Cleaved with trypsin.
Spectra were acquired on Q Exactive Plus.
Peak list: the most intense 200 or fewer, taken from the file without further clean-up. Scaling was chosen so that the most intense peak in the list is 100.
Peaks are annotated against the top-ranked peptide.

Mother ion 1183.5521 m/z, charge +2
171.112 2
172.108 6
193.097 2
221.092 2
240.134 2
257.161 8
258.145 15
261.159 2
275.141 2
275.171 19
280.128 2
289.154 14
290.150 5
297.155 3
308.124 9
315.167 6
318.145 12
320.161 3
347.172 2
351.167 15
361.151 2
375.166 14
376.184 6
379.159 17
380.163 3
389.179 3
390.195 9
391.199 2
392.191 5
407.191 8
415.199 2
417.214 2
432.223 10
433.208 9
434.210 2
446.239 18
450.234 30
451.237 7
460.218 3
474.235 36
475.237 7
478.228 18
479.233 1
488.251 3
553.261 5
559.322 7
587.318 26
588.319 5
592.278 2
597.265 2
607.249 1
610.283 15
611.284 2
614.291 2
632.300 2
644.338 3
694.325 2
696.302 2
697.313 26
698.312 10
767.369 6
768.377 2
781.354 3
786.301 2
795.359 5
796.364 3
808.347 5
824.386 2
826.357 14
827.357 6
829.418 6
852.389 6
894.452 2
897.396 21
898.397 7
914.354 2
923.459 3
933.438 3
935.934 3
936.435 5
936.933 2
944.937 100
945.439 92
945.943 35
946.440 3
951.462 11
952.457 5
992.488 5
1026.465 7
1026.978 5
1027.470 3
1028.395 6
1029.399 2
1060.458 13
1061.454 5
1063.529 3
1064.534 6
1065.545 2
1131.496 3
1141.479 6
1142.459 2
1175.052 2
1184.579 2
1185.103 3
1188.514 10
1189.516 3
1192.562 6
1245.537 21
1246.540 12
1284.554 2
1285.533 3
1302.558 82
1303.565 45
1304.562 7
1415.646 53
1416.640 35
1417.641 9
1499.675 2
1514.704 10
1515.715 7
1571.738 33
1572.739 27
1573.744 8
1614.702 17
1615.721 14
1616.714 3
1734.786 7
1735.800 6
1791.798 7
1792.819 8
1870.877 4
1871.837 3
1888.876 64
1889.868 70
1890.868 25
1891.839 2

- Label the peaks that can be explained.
  171.112: b2 | 193.097: int(GY-CO) | 221.092: int(GY) | 240.134: b3-H2O | 257.161: y2-H2O | 258.145: b3 | 275.171: y2 | 297.155: b4-H2O | 308.124: int(SGY) | 315.167: b4 | 318.145: int(GYP) | 320.161: int(YGV) | 375.166: int(GYPG) | 379.159: int(ASGY) | 380.163: int(ASGY) iso1 | 390.195: y3 | 391.199: y3 iso1 | 450.234: a5 | 451.237: a5 iso1 | 460.218: b5-H2O | 474.235: int(PGYGV) | 475.237: int(PGYGV) iso1 | 478.228: b5 | 479.233: b5 iso1 | 553.261: y4 | 587.318: int(PGYGVI) | 588.319: int(PGYGVI) iso1 | 592.278: y5-H2O | 610.283: y5 | 611.284: y5 iso1 | 614.291: b7-H2O | 632.300: b7 | 697.313: y6 | 698.312: y6 iso1 | 767.369: a8 | 768.377: a8 iso1 | 795.359: b8 | 796.364: b8 iso1 | 808.347: y7-H2O | 826.357: y7 | 827.357: y7 iso1 | 852.389: b9 | 897.396: y8 | 898.397: y8 iso1 | 923.459: a10 | 933.438: b10-H2O | 935.934: y19-H2O 2+ | 936.435: y19-NH3 2+ | 936.933: y19-NH3 2+ iso1 | 944.937: y19 2+ | 945.439: y19 2+ iso1 | 945.943: y19 2+ iso2 | 946.440: y19 2+ iso3 | 951.462: b10 | 952.457: b10 iso1 | 1026.465: y20 2+ | 1060.458: y9 | 1061.454: y9 iso1 | 1064.534: b11 | 1065.545: b11 iso1 | 1131.496: y10 | 1175.052: precursor-NH3 2+ | 1188.514: y11 | 1189.516: y11 iso1 | 1245.537: y12 | 1246.540: y12 iso1 | 1284.554: y13-H2O | 1285.533: y13-NH3 | 1302.558: y13 | 1303.565: y13 iso1 | 1304.562: y13 iso2 | 1415.646: y14 | 1416.640: y14 iso1 | 1417.641: y14 iso2 | 1514.704: y15 | 1515.715: y15 iso1 | 1571.738: y16 | 1572.739: y16 iso1 | 1573.744: y16 iso2 | 1734.786: y17 | 1735.800: y17 iso1 | 1791.798: y18 | 1870.877: y19-H2O | 1871.837: y19-NH3 | 1888.876: y19 | 1889.868: y19 iso1 | 1890.868: y19 iso2

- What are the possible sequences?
  VASGYPGYGVIGGGAYAESGYDQK (99%)